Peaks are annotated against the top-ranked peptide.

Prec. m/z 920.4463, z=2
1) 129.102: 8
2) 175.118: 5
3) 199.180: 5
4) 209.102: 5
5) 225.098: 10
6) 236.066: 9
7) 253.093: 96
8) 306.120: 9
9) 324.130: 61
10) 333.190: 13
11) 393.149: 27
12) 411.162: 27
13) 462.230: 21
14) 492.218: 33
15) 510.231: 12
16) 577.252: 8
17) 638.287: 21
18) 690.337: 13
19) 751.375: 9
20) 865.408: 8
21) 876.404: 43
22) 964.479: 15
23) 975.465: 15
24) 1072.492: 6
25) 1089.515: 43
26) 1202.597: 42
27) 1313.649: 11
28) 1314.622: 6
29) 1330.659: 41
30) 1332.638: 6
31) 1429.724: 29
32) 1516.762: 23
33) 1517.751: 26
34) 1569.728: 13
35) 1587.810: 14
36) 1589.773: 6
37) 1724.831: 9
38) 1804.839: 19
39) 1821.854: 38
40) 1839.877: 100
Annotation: 175.118: y1 | 209.102: HA internal | 225.098: a2 | 253.093: b2 | 306.120: b3-H2O | 324.130: b3 | 333.190: y3 | 393.149: b4-H2O | 411.162: b4 | 462.230: y4 | 492.218: b5-H2O | 510.231: b5 | 577.252: y5 | 638.287: b6 | 690.337: y6 | 751.375: b7 | 865.408: b8 | 876.404: y8 | 964.479: b9 | 975.465: y9 | 1072.492: y10-NH3 | 1089.515: y10 | 1202.597: y11 | 1313.649: y12-NH3 | 1330.659: y12 | 1429.724: y13 | 1516.762: y14 | 1587.810: y15 | 1724.831: y16 | 1839.877: precursor
Sequence: DHASVQLNVGEIDETGR
P(correct): 99%
Alternatives: none
Modified residues: none
Elemental formula: C75H122N24O30
Mass error: +1.2 ppm
Share of listed intensity explained: 85%
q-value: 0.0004
Protein match: 40S ribosomal protein S21 (NEMVEDRAFT_v1g109201, A7S8Q0)
Taxon: Nematostella vectensis

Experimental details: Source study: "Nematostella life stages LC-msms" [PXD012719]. The sample was obtained from Nematostella vectensis. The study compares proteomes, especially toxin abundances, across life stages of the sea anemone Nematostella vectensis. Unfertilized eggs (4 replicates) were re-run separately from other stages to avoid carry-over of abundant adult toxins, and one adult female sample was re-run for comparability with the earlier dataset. Enzymatic digestion was performed using trypsin. The spectra were recorded on Q Exactive. Processing: isotope clusters collapsed and converted to charge 1; other peaks left as measured.